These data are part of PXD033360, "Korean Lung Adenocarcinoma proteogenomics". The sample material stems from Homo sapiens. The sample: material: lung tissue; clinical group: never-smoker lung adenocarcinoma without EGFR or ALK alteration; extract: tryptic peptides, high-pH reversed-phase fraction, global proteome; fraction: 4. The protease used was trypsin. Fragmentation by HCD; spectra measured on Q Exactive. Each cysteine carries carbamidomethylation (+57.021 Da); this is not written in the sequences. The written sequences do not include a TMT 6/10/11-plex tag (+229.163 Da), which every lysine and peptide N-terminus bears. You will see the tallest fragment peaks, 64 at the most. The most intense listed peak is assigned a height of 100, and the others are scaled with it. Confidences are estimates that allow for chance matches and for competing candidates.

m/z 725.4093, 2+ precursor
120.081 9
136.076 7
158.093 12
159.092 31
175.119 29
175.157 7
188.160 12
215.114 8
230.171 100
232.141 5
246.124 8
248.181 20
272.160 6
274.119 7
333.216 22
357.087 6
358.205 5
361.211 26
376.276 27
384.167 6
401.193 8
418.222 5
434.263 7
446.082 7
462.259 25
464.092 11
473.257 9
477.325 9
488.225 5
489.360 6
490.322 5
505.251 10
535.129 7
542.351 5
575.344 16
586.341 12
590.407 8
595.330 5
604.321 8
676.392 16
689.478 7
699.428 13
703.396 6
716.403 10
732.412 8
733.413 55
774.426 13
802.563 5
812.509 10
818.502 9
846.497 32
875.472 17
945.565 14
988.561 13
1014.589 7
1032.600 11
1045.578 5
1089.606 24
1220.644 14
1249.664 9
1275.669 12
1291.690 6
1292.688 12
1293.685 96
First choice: MTLTGIVSWGR
Confidence in the match: very strong
Chemical formula: C62[13C]4H109N16[15N]O17S
Error: +1.9 ppm
From protein: Urokinase-type plasminogen activator (PLAU, P00749)
Position in protein: 388-398
Measured neutral mass: 1448.804 Da
Order not shown by the fragments: none
Marked peaks: 175.119 -> y1; 232.141 -> y2; 418.222 -> y3; 505.251 -> y4; 604.321 -> y5; 774.426 -> y7; 875.472 -> y8; 988.561 -> y9; 1089.606 -> y10; 361.211 -> b1; 462.259 -> b2; 575.344 -> b3; 676.392 -> b4; 733.413 -> b5; 846.497 -> b6; 945.565 -> b7; 1032.600 -> b8; 158.093 -> y1-NH3; 215.114 -> y2-NH3; 401.193 -> y3-NH3; 488.225 -> y4-NH3; 1014.589 -> b8-H2O; 333.216 -> a1; 434.263 -> a2; 818.502 -> a6; 716.403 -> prec-H2O++; 246.124 -> internal SW-CO; 272.160 -> internal LTG; 274.119 -> internal SW; 159.092 -> imm. W; 230.171 -> whole tag